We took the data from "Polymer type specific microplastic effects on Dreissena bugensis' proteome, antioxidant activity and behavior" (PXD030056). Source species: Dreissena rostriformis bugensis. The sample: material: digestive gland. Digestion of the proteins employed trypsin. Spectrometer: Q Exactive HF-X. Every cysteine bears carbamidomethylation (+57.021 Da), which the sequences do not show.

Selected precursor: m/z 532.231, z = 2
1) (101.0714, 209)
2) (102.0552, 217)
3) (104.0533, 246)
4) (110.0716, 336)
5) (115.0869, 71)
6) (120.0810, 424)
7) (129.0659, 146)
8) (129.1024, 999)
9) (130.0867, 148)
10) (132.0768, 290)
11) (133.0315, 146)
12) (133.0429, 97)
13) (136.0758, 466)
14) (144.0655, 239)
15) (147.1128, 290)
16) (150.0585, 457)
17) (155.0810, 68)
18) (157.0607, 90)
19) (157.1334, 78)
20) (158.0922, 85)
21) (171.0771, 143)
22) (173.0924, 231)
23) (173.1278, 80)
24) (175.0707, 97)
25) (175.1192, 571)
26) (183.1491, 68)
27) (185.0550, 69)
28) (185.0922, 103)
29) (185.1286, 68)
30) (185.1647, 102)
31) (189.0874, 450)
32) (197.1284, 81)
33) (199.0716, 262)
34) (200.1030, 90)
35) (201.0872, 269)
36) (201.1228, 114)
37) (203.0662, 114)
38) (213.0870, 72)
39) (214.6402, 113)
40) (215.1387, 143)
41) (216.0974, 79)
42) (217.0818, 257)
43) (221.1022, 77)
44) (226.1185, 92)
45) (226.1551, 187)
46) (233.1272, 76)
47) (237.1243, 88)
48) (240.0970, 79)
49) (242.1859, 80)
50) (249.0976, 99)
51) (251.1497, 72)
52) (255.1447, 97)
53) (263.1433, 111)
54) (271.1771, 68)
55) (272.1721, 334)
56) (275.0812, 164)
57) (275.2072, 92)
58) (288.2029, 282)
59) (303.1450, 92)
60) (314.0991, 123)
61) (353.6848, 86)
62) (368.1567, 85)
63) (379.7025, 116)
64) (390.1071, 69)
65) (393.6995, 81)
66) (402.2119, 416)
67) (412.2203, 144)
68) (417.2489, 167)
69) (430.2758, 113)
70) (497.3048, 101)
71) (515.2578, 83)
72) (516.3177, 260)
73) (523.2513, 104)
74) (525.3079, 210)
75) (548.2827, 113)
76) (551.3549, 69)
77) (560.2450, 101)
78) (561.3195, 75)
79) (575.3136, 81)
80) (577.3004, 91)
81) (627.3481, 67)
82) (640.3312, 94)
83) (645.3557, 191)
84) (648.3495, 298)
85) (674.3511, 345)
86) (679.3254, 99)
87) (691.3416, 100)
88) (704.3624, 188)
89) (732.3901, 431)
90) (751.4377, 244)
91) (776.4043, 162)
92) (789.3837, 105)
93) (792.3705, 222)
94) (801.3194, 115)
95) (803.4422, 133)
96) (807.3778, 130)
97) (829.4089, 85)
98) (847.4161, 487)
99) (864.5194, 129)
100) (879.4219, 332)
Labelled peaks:
102.06  immonium E
104.05  immonium M
133.04  immonium C(cam)
150.06  y1
263.14  y2
275.08  b2
390.11  b3
577.30  y5
674.35  y6
789.38  y7
801.32  b7
Sequences that fit:
1. NCDPKGELM (0.50)
Observed mass: 1062.447 Da